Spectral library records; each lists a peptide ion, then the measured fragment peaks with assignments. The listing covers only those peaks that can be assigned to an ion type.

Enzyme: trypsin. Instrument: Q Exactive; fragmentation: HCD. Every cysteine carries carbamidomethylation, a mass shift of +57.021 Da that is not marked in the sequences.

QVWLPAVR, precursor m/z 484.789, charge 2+
picco 70.066: 1805 <immonium P>
picco 72.082: 2213 <immonium V>
picco 84.045: 1071 <immonium Q-NH3>
picco 86.097: 4858 <immonium L/I>
picco 101.072: 1102 <a1>
picco 159.092: 8158 <immonium W>
picco 169.097: 1062 <internal PA>
picco 175.119: 3147 <y1>
picco 200.140: 4377 <a2>
picco 210.124: 2793 <b2-H2O>
picco 221.642: 1254 <y4++>
picco 228.134: 1372 <b2>
picco 257.161: 787 <y2-NH3>
picco 268.165: 908 <internal PAV>
picco 397.187: 1379 <b3-NH3>
picco 425.251: 2322 <y4-NH3>
picco 442.278: 9999 <y4>
picco 555.363: 2384 <y5>
picco 741.441: 6684 <y6>
P(correct): 0.98

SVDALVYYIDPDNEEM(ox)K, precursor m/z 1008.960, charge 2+
picco 159.113: 2234 <a2>
picco 185.129: 855 <internal AL>
picco 187.072: 1500 <internal DA>
picco 187.108: 2335 <b2>
picco 294.148: 1037 <y2>
picco 300.156: 2445 <internal DAL>
picco 302.135: 4267 <b3>
picco 327.132: 1089 <internal YY>
picco 345.178: 853 <a4>
picco 355.162: 3100 <b4-H2O>
picco 373.172: 4133 <b4>
picco 399.224: 1420 <internal VDAL>
picco 456.172: 916 <internal PDNE>
picco 458.263: 1140 <a5>
picco 468.246: 3283 <b5-H2O>
picco 486.258: 1544 <b5>
picco 585.213: 1074 <internal PDNEE>
picco 602.279: 1439 <y5-CH4SO>
picco 666.275: 1269 <y5>
picco 814.359: 9999 <y13-NH3++>
picco 878.357: 6801 <y7>
picco 929.386: 1742 <y8-CH4SO>
picco 993.387: 1427 <y8>
picco 1042.469: 1161 <y9-CH4SO>
picco 1205.537: 1064 <y10-CH4SO>
picco 1368.598: 1933 <y11-CH4SO>
picco 1432.597: 1078 <y11>
P(correct): 0.99

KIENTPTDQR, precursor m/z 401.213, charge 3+
picco 84.045: 2444 <immonium E-H2O>
picco 84.082: 6803 <immonium K-NH3>
picco 86.097: 6861 <immonium L/I>
picco 87.056: 747 <immonium N>
picco 101.072: 1428 <immonium Q>
picco 102.056: 977 <immonium E>
picco 112.087: 856 <immonium R-NH3>
picco 158.093: 1665 <y1-NH3>
picco 175.119: 9999 <y1>
picco 286.152: 1096 <y2-NH3>
picco 303.178: 7696 <y2>
picco 308.657: 747 <y5++>
picco 418.205: 1235 <y3>
picco 468.246: 920 <b4-NH3>
picco 519.252: 1907 <y4>
picco 598.294: 904 <y5-H2O>
picco 616.306: 1830 <y5>
P(correct): 0.99